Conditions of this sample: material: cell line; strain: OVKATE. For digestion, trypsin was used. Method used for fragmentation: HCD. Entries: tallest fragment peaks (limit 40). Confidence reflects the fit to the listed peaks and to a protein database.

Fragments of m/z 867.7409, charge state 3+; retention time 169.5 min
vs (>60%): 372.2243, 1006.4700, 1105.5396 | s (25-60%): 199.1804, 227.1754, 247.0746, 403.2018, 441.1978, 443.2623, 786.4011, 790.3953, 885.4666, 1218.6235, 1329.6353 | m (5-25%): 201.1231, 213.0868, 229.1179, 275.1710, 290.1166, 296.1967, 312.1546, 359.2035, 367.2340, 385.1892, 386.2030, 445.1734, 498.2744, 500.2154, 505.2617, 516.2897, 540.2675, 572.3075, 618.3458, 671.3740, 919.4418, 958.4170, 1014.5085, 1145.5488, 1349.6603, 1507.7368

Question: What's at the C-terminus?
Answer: That is lysine (K).

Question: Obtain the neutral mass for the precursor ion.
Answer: The neutral mass is 2600.201 Da, from (m/z − 1.00728) × 3.

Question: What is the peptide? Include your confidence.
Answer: MDVTAPDVEVSQPSMEVDVEAPGAK
Assignment confidence: 99%
Other candidates: n/a

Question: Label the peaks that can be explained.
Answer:
201.1231,y2-17
247.0746,b2
275.1710,y3
312.1546,PDV internal
372.2243,y4
385.1892,y8-17^2
441.1978,PDVE internal
443.2623,y5
445.1734,PSME internal
500.2154,b5-18
540.2675,PDVEV internal
572.3075,y6
671.3740,y7
786.4011,y8
885.4666,y9
958.4170,b9
1014.5085,y10
1145.5488,y11
1329.6353,y13

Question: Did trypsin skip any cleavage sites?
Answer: No missed cleavages.